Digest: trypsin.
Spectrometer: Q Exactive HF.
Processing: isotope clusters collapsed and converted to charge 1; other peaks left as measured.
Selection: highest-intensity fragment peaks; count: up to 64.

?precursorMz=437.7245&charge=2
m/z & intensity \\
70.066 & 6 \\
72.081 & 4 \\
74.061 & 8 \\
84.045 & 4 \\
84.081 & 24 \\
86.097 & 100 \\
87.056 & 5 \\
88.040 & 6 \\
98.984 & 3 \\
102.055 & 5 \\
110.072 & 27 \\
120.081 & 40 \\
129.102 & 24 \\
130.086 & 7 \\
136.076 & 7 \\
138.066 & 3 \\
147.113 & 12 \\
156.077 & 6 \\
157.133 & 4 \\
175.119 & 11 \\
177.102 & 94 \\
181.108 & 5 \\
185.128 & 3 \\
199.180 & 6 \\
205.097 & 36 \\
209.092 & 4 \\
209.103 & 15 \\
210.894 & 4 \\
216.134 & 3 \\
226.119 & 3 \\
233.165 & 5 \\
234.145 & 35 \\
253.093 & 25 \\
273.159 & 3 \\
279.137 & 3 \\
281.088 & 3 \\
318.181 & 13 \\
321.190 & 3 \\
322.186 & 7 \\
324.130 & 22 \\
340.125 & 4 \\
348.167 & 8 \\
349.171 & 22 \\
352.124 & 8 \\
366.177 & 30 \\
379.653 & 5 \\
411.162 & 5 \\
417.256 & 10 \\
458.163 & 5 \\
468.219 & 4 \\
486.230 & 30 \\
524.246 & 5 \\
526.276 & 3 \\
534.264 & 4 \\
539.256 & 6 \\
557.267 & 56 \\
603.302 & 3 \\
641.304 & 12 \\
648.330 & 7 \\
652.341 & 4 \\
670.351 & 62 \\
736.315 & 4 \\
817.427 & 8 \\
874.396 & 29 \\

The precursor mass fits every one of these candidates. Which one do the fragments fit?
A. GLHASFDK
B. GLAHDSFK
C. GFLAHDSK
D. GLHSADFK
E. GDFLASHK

GFLAHDSK, labeled C.

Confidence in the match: confident
Interpreted peaks: [(86.097, "Imm-L/I"), (177.102, "a_2"), (670.351, "y_6"), (557.267, "y_5"), (120.081, "Imm-F"), (205.097, "b_2"), (234.145, "y_2"), (486.230, "y_4"), (110.072, "Imm-H"), (253.093, "int. HD"), (129.102, "y_1-18"), (84.081, "Imm-K-17"), (324.130, "int. AHD"), (349.171, "y_3"), (209.103, "int. AH"), (318.181, "b_3"), (147.113, "y_1"), (641.304, "b_6"), (817.427, "y_7"), (130.086, "y_1-17"), (322.186, "int. LAH"), (88.040, "Imm-D"), (539.256, "y_5-18"), (181.108, "int. AH-28"), (411.162, "int. AHDS"), (468.219, "y_4-18"), (652.341, "y_6-18"), (340.125, "int. HDS"), (157.133, "int. LA-28"), (279.137, "y_5^2+"), (216.134, "y_2-18"), (526.276, "b_5"), (185.128, "int. LA")]